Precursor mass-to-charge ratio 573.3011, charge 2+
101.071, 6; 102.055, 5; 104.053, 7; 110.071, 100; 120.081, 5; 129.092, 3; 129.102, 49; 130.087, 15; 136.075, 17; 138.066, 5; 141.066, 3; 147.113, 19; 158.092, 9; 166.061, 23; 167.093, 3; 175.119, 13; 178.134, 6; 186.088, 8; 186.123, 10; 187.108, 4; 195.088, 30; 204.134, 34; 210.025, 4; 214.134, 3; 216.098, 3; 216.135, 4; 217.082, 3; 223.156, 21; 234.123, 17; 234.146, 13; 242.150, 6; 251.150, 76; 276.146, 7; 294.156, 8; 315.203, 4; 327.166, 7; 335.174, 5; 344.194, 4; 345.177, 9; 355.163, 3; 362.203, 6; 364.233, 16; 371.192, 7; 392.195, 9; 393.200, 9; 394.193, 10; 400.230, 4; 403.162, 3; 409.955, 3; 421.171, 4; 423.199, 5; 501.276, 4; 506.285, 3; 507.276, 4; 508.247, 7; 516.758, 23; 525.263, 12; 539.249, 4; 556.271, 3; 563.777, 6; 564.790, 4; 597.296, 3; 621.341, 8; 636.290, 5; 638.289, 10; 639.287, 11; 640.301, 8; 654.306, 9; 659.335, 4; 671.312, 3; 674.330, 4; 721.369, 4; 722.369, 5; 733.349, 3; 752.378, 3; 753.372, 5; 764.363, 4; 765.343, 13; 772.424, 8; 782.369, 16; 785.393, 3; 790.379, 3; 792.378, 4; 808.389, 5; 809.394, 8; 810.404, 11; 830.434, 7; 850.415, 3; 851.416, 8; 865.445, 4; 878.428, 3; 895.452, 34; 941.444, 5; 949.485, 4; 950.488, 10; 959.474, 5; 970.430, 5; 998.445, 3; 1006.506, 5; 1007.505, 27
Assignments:
y(1): 147.113
y(2): 234.146
y(3): 362.203
y(4): 525.263
y(5): 654.306
y(6): 782.369
y(7): 895.452
y(8)++: 516.758
b(2): 251.150
b(3): 364.233
b(5): 621.341
y(1)-H2O: 129.102
y(1)-NH3: 130.087
y(2)-H2O: 216.135
y(3)-H2O: 344.194
y(3)-NH3: 345.177
y(4)-NH3: 508.247
y(5)-H2O: 636.290
y(6)-H2O: 764.363
y(6)-NH3: 765.343
y(7)-NH3: 878.428
a(2): 223.156
precursor-NH3++: 564.790
internal-QS: 216.098
internal-LQ: 242.150
internal-LQE: 371.192
internal-QEY-H2O: 403.162
internal-QEY: 421.171
imm Q: 101.071
imm E: 102.055
imm H: 110.071
imm Y: 136.075
ID: LHLQEYQSK
Certainty: firm
Molecular formula: C51H80N14O16 | Precursor error: -0.0 ppm | Matched intensity: 52% | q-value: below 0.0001 | Source protein: Succinate--CoA ligase [GDP-forming] subunit beta, mitochondrial (DPMN_121288, A0A9D4GLT5) | Protein positions: 30-38 | Neutral mass: 1144.588 Da
Likely interfering peptide: HGVETNLGMGK, 2+, precursor 571.78. Ions: b(2) 195.088, y(2) 204.134, b(3) 294.156, y(3) 335.174, y(4) 392.195, b(4) 423.199, b(6) 638.289, b(8) 808.389

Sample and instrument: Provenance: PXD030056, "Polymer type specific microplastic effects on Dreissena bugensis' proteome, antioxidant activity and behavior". The biological material was derived from Dreissena rostriformis bugensis. The sample: material: digestive gland. Digestion enzyme: trypsin. Run on Q Exactive HF-X.